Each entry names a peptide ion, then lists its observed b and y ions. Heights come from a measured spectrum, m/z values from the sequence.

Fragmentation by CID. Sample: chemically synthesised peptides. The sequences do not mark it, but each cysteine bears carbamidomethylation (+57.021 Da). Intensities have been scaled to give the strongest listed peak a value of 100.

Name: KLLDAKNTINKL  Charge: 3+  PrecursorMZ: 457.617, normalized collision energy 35
132.102|1 [y1]
178.139|1 [b3++]
242.186|1 [b2]
244.166|1 [y4++]
260.197|3 [y2]
271.171|1 [b5++]
294.689|1 [y5++]
335.218|1 [b6++]
351.711|2 [y6++]
355.270|3 [b3]
374.240|5 [y3]
392.240|2 [b7++]
415.758|1 [y7++]
442.764|17 [b8++]
451.277|100 [y8++]
470.297|22 [b4]
487.324|3 [y4]
499.306|1 [b9++]
508.790|3 [y9++]
541.334|3 [b5]
556.327|5 [b10++]
565.332|20 [y10++]
588.372|6 [y5]
620.375|29 [b11++]
621.874|40 [y11++]
669.429|5 [b6]
702.414|7 [y6]
783.472|1 [b7]
830.509|1 [y7]
884.520|1 [b8]
901.547|1 [y8]
997.604|1 [b9]
1016.573|1 [y9]
1111.647|1 [b10]
1129.658|1 [y10]

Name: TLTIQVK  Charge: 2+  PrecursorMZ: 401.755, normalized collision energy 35
147.113|1 [y1]
215.139|31 [b2]
246.181|1 [y2]
294.689|1 [y5++]
316.187|3 [b3]
351.231|1 [y6++]
374.240|2 [y3]
429.271|1 [b4]
487.324|6 [y4]
557.329|1 [b5]
588.372|100 [y5]
656.398|1 [b6]
701.456|1 [y6]

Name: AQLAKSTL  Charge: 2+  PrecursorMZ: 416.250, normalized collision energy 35
132.102|2 [y1]
200.103|50 [b2]
233.150|1 [y2]
313.187|23 [b3]
316.703|1 [y6++]
320.182|2 [y3]
350.703|2 [b7++]
380.732|8 [y7++]
384.224|5 [b4]
448.277|5 [y4]
512.319|2 [b5]
519.314|51 [y5]
599.351|1 [b6]
632.398|100 [y6]
700.399|9 [b7]
760.456|1 [y7]

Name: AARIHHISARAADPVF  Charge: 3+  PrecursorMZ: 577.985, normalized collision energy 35
166.086|3 [y1]
206.637|1 [b4++]
265.155|1 [y2]
275.166|1 [b5++]
299.183|1 [b3]
343.696|11 [b6++]
362.207|7 [y3]
388.208|1 [y7++]
400.238|18 [b7++]
412.267|1 [b4]
423.727|1 [y8++]
443.754|2 [b8++]
467.243|1 [y9++]
477.234|2 [y4]
479.272|1 [b9++]
548.271|1 [y5]
549.326|6 [b5]
557.323|2 [b10++]
592.315|2 [y11++]
592.842|3 [b11++]
619.309|1 [y6]
628.360|5 [b12++]
660.844|1 [y12++]
685.874|46 [b13++]
686.385|57 [b6]
717.386|1 [y13++]
734.400|33 [b14++]
775.410|2 [y7]
783.934|100 [b15++]
795.437|1 [y14++]
799.469|1 [b7]
830.955|1 [y15++]
846.447|1 [y8]
886.501|1 [b8]
933.479|10 [y9]
957.538|1 [b9]
1046.563|2 [y10]
1113.639|1 [b10]
1183.622|1 [y11]
1184.676|1 [b11]

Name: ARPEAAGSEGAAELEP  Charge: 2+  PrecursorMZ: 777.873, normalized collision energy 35
228.146|1 [b2]
245.113|1 [y2]
325.198|1 [b3]
358.197|1 [y3]
435.209|1 [b9++]
454.241|1 [b4]
487.240|1 [y4]
499.239|1 [b11++]
525.278|1 [b5]
534.757|1 [b12++]
558.277|1 [y5]
596.315|1 [b6]
599.278|3 [b13++]
629.314|1 [y6]
653.337|1 [b7]
655.820|7 [b14++]
686.336|1 [y7]
720.342|100 [b15++]
740.369|1 [b8]
742.355|2 [y15++]
815.378|1 [y8]
869.411|1 [b9]
902.410|1 [y9]
926.433|1 [b10]
959.432|1 [y10]
997.470|2 [b11]
1030.469|1 [y11]
1068.507|2 [b12]
1101.506|1 [y12]
1197.549|2 [b13]
1310.634|4 [b14]
1327.601|1 [y14]
1439.676|2 [b15]

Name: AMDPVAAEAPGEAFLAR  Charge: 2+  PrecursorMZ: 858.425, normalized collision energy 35
246.156|1 [y2]
318.112|2 [b3]
359.240|4 [y3]
415.165|2 [b4]
466.253|1 [y9++]
506.309|7 [y4]
514.233|19 [b5]
566.293|1 [y11++]
577.346|29 [y5]
585.270|34 [b6]
651.346|2 [y13++]
656.307|50 [b7]
699.872|82 [y14++]
706.388|4 [y6]
757.386|19 [y15++]
763.410|8 [y7]
785.350|70 [b8]
860.462|6 [y8]
931.500|100 [y9]
953.440|3 [b10]
1010.461|2 [b11]
1060.542|71 [y10]
1131.579|68 [y11]
1139.504|9 [b12]
1202.616|57 [y12]
1210.541|5 [b13]
1301.685|3 [y13]
1357.609|5 [b14]
1398.738|6 [y14]
1470.693|6 [b15]
1513.765|2 [y15]
1541.730|6 [b16]

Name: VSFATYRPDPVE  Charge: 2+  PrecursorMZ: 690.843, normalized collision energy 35
247.129|1 [y2]
334.176|5 [b3]
344.182|30 [y3]
356.685|1 [y6++]
405.213|11 [b4]
413.216|1 [b7++]
438.217|1 [y7++]
459.209|3 [y4]
506.261|6 [b5]
519.256|1 [b9++]
524.259|11 [y9++]
556.261|65 [y5]
567.783|26 [b10++]
597.793|45 [y10++]
617.317|100 [b11++]
641.309|9 [y11++]
669.324|7 [b6]
712.362|42 [y6]
825.425|96 [b7]
875.426|62 [y7]
922.478|2 [b8]
976.473|64 [y8]
1037.505|47 [b9]
1047.510|33 [y9]
1134.558|9 [b10]
1194.579|12 [y10]
1233.626|15 [b11]
1281.611|2 [y11]

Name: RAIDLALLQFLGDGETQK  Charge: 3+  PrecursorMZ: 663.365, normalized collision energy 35
228.146|4 [b2]
253.134|5 [y4++]
275.171|7 [y2]
285.174|4 [b5++]
339.159|2 [y6++]
341.230|5 [b3]
376.219|28 [y3]
377.235|11 [b7++]
424.211|12 [y8++]
433.777|18 [b8++]
456.257|6 [b4]
497.806|39 [b9++]
505.262|17 [y4]
562.283|40 [y5]
569.341|9 [b5]
571.340|100 [b10++]
618.317|25 [y11++]
627.882|86 [b11++]
640.378|26 [b6]
674.859|7 [y12++]
677.310|27 [y6]
710.378|20 [y13++]
713.906|19 [b13++]
734.332|99 [y7]
742.417|29 [b14++]
753.462|29 [b7]
806.938|75 [b15++]
824.433|18 [y15++]
847.416|48 [y8]
857.462|47 [b16++]
866.546|42 [b8]
880.975|40 [y16++]
916.494|8 [y17++]
921.491|65 [b17++]
994.484|27 [y9]
994.604|27 [b9]
1122.543|5 [y10]
1141.673|11 [b10]
1235.627|1 [y11]
1254.757|1 [b11]
1348.711|1 [y12]

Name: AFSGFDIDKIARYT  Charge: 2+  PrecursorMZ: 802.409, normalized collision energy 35
283.129|1 [y2]
306.145|3 [b3]
363.166|5 [b4]
433.740|2 [y7++]
439.230|19 [y3]
490.282|5 [y8++]
491.237|3 [b9++]
510.235|66 [b5]
510.267|66 [y4]
583.298|1 [b11++]
621.330|8 [y10++]
623.351|52 [y5]
625.262|19 [b6]
649.841|45 [y11++]
661.349|39 [b12++]
693.357|91 [y12++]
738.346|12 [b7]
742.880|37 [b13++]
751.446|100 [y6]
766.891|20 [y13++]
853.373|24 [b8]
866.473|82 [y7]
979.557|66 [y8]
981.468|10 [b9]
1094.552|95 [b10]
1094.584|95 [y9]
1165.589|14 [b11]
1241.652|12 [y10]
1298.674|15 [y11]
1321.690|2 [b12]
1385.706|27 [y12]
1484.753|1 [b13]
1532.774|1 [y13]

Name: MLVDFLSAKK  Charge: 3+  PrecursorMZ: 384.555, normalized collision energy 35
138.108|1 [y2++]
147.113|1 [y1]
217.142|35 [y4++]
245.132|17 [b2]
273.684|1 [y5++]
275.208|1 [y2]
344.200|1 [b3]
346.245|2 [y3]
347.218|14 [y6++]
404.732|5 [y7++]
433.277|14 [y4]
454.266|100 [y8++]
459.227|3 [b4]
503.276|1 [b9++]
510.808|66 [y9++]
546.361|1 [y5]
606.296|6 [b5]
693.429|2 [y6]
719.380|1 [b6]
808.456|2 [y7]
877.449|1 [b8]
907.525|1 [y8]

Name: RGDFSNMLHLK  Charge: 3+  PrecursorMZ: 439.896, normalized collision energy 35
147.113|8 [y1]
165.082|1 [b3++]
199.132|5 [y3++]
214.130|1 [b2]
238.616|1 [b4++]
255.674|7 [y4++]
260.197|21 [y2]
282.132|8 [b5++]
321.194|20 [y5++]
329.157|76 [b3]
339.154|15 [b6++]
378.215|27 [y6++]
397.256|54 [y3]
404.674|15 [b7++]
421.731|21 [y7++]
461.216|1 [b8++]
476.225|64 [b4]
495.265|37 [y8++]
510.340|100 [y4]
529.745|81 [b9++]
563.257|45 [b5]
586.287|45 [b10++]
641.380|52 [y5]
677.300|77 [b6]
755.423|31 [y6]
808.341|21 [b7]
842.455|1 [y7]
921.425|8 [b8]
1058.484|1 [b9]

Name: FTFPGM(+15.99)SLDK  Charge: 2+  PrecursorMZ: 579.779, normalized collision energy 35
249.123|11 [b2]
262.140|1 [y2]
305.149|1 [y5++]
375.224|1 [y3]
382.186|5 [y7++]
396.192|3 [b3]
455.721|51 [y8++]
462.256|2 [y4]
493.245|1 [b4]
506.244|2 [y9++]
550.266|1 [b5]
609.291|1 [y5]
666.313|4 [y6]
697.301|1 [b6]
763.365|100 [y7]
784.333|1 [b7]
897.417|1 [b8]
910.434|40 [y8]
1011.482|2 [y9]
1012.444|2 [b9]

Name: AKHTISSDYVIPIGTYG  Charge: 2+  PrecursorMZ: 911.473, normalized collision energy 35
337.198|1 [b3]
340.150|1 [y3]
397.172|1 [y4]
420.714|1 [b8++]
438.246|1 [b4]
502.246|1 [b9++]
510.256|1 [y5]
551.330|2 [b5]
607.309|67 [y6]
608.322|11 [b11++]
638.362|1 [b6]
656.848|3 [b12++]
713.390|4 [b13++]
720.393|12 [y7]
725.394|1 [b7]
741.901|2 [b14++]
792.425|16 [b15++]
811.907|1 [y15++]
819.461|1 [y8]
840.421|4 [b8]
873.957|17 [b16++]
982.524|2 [y9]
1003.484|3 [b9]
1097.551|1 [y10]
1102.553|14 [b10]
1184.583|1 [y11]
1215.637|100 [b11]
1271.615|2 [y12]
1312.690|1 [b12]
1384.699|1 [y13]
1425.774|6 [b13]
1482.795|1 [b14]
1485.747|1 [y14]
1583.843|1 [b15]
1622.806|1 [y15]